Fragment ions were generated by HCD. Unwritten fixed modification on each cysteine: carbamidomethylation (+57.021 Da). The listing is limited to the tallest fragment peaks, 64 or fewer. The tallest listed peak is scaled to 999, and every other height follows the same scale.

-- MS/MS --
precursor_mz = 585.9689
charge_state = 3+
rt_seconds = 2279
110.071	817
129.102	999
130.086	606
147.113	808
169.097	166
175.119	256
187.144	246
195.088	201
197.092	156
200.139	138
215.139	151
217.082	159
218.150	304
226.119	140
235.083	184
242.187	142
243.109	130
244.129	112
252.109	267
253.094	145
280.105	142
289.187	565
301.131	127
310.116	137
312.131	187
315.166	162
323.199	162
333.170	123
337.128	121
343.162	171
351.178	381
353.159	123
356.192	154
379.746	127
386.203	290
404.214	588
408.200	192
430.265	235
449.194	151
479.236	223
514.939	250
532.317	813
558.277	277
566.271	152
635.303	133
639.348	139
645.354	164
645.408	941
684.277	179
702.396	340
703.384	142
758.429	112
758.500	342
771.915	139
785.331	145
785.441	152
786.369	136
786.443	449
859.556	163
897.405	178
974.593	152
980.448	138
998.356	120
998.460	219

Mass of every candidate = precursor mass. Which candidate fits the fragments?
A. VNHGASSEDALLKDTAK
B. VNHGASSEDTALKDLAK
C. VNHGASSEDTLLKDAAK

C = VNHGASSEDTLLKDAAK.

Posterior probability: 99%
Assignments: 147.113 is y1, 218.150 is y2, 289.187 is y3, 404.214 is y4, 323.199 is y6^2, 379.746 is y7^2, 430.265 is y8^2, 351.178 is b3, 408.200 is b4, 479.236 is b5, 566.271 is b6, 129.102 is y1-H2O, 130.086 is y1-NH3, 200.139 is y2-H2O, 386.203 is y4-H2O, 197.092 is b2-NH3, 333.170 is b3-H2O, 187.144 is int TL-CO, 195.088 is int HG, 215.139 is int TL, 217.082 is int SE, 242.187 is int LK, 244.129 is int KD, 252.109 is int NH, 315.166 is int KDA, 353.159 is int HGAS, 110.071 is imm H